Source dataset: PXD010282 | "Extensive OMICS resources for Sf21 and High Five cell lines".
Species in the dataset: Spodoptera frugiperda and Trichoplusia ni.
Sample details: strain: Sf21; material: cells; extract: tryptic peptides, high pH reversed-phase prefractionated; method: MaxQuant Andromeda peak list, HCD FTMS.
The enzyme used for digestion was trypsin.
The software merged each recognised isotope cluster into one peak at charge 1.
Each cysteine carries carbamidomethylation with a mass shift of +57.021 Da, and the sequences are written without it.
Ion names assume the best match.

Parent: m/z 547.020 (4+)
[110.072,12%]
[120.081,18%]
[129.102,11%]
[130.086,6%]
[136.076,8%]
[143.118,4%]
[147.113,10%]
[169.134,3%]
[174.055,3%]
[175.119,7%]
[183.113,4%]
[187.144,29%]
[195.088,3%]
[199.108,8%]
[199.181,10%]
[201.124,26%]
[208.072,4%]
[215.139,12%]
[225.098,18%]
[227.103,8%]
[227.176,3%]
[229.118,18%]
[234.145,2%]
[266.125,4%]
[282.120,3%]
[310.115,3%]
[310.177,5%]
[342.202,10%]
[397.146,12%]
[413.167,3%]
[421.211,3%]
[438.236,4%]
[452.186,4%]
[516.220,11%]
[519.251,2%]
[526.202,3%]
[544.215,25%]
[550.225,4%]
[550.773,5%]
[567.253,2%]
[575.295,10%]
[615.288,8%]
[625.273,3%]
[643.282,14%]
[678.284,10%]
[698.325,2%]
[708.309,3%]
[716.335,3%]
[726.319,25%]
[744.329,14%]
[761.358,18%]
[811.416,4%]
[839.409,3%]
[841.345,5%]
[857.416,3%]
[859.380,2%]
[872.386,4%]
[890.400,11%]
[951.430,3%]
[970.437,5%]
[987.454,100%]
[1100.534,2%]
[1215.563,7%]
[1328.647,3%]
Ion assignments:
m/z 147.113: y1+
m/z 310.177: y2+
m/z 438.236: y3+
m/z 575.295: y4+
m/z 761.358: y6+
m/z 890.400: y7+
m/z 987.454: y8+
m/z 1100.534: y9+
m/z 550.773: y9++
m/z 1215.563: y10+
m/z 1328.647: y11+
m/z 225.098: b2+
m/z 282.120: b3+
m/z 397.146: b4+
m/z 544.215: b5+
m/z 643.282: b6+
m/z 744.329: b7+
m/z 857.416: b8+
m/z 129.102: y1-H2O+
m/z 130.086: y1-NH3+
m/z 421.211: y3-NH3+
m/z 872.386: y7-H2O+
m/z 526.202: b5-H2O+
m/z 625.273: b6-H2O+
m/z 726.319: b7-H2O+
m/z 839.409: b8-H2O+
m/z 516.220: a5+
m/z 615.288: a6+
m/z 716.335: a7+
m/z 183.113: internal-VT-H2O
m/z 187.144: internal-TI-CO
m/z 195.088: internal-HG
m/z 199.108: internal-PE-CO
m/z 199.181: internal-II-CO
m/z 201.124: internal-VT
m/z 215.139: internal-TI
m/z 227.103: internal-PE
m/z 227.176: internal-II
m/z 229.118: internal-ID
m/z 266.125: internal-HQ
m/z 310.115: internal-HGD
m/z 342.202: internal-IID
m/z 413.167: internal-PEGE
m/z 452.186: internal-GEHQ
m/z 550.225: internal-PEGEH
m/z 678.284: internal-PEGEHQ
m/z 110.072: H immonium
m/z 120.081: F immonium
m/z 136.076: Y immonium
Best hit: SHGDFVTIIDLPEGEHQYK
Estimated confidence: 99%
Molecular formula: C98H145N25O32
Calculated monoisotopic mass: 2184.0487 Da
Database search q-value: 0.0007
Measured neutral mass: 2184.051 Da
Order not fixed by the main ion series: S1-H2, G14-E15